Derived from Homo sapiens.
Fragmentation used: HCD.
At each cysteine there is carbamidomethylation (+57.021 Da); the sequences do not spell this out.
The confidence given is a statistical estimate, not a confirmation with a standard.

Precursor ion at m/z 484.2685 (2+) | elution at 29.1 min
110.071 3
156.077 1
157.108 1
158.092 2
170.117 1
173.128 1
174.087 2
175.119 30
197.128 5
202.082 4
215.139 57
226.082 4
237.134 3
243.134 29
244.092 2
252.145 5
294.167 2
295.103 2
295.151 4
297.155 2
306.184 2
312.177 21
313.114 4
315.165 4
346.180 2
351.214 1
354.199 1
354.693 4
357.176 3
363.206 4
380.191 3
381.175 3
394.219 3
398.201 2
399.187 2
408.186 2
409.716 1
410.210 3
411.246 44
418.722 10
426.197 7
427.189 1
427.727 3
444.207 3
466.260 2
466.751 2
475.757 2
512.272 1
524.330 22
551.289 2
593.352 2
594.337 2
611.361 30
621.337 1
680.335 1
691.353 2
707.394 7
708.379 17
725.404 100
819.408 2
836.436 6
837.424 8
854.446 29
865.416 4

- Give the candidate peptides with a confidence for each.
  IENSIVHR - secure

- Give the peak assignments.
  * 110.071 = immonium H
* 157.108 = y_1-H2O
* 158.092 = y_1-NH3
* 174.087 = internal NS-CO
* 175.119 = y_1
* 202.082 = internal NS
* 215.139 = a_2
* 226.082 = internal EN-H2O
* 237.134 = internal VH
* 243.134 = b_2
* 244.092 = internal EN
* 294.167 = y_2-H2O
* 295.151 = y_2-NH3
* 297.155 = internal NSI-H2O
* 306.184 = y_5 2+
* 312.177 = y_2
* 315.165 = internal NSI
* 354.199 = y_6-H2O 2+
* 354.693 = y_6-NH3 2+
* 357.176 = b_3
* 363.206 = y_6 2+
* 394.219 = y_3-NH3
* 411.246 = y_3
* 418.722 = y_7-H2O 2+
* 426.197 = b_4-H2O
* 427.727 = y_7 2+
* 444.207 = b_4
* 475.757 = p-NH3 2+
* 524.330 = y_4
* 593.352 = y_5-H2O
* 594.337 = y_5-NH3
* 611.361 = y_5
* 707.394 = y_6-H2O
* 708.379 = y_6-NH3
* 725.404 = y_6
* 836.436 = y_7-H2O
* 837.424 = y_7-NH3
* 854.446 = y_7

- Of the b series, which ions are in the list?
  b2, b3 and b4.

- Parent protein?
  U3 small nucleolar RNA-associated protein 6 homolog (UTP6, Q9NYH9), residues 84 to 91.

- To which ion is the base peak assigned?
  What appears at m/z 725.404 is y_6, namely the last 6 residues (NSIVHR), charge 1+.

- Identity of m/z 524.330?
  The ion y_4 gives the peak at m/z 524.330; it corresponds to the last 4 residues (IVHR), charge 1+.